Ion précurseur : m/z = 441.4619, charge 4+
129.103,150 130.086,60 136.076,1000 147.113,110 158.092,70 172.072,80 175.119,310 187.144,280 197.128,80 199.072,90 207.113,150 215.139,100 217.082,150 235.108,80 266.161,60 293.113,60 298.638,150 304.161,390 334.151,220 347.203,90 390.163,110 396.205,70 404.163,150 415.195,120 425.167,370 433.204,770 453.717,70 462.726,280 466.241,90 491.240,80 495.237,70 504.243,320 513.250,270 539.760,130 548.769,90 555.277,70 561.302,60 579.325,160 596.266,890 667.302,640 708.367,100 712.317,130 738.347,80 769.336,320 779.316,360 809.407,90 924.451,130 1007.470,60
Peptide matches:
  KHEAIETDTAAYEER: 99%
Formula: C74H115N21O29 | Intensity explained: 73% | Source protein: Spectrin beta chain, erythrocytic (Sptb, P15508) | Protein positions: 455-469 | Organism: Mus musculus | Precursor neutral mass: 1761.818 Da
Annotation: imm. Y (136.076); y1-NH3 (158.092); y1 (175.119); internal TD-H2O (199.072); internal AY-CO (207.113); internal TD (217.082); internal AY (235.108); b2 (266.161); internal YE (293.113); y4²⁺ (298.638); y2 (304.161); y5²⁺ (334.151); b7-H2O²⁺ (396.205); y3-H2O (415.195); y3 (433.204); b8-H2O²⁺ (453.717); b8²⁺ (462.726); b4 (466.241); b9-H2O²⁺ (504.243); b9²⁺ (513.250); b10-H2O²⁺ (539.760); b10²⁺ (548.769); b5 (579.325); y4 (596.266); y5 (667.302); b6 (708.367); y6 (738.347); b7 (809.407); b8 (924.451); b9-H2O (1007.470)

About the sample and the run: Sample species: Mus musculus. Conditions of this sample: material: brain. Proteins were cut into peptides with trypsin. The experiment used Q Exactive as its mass spectrometer.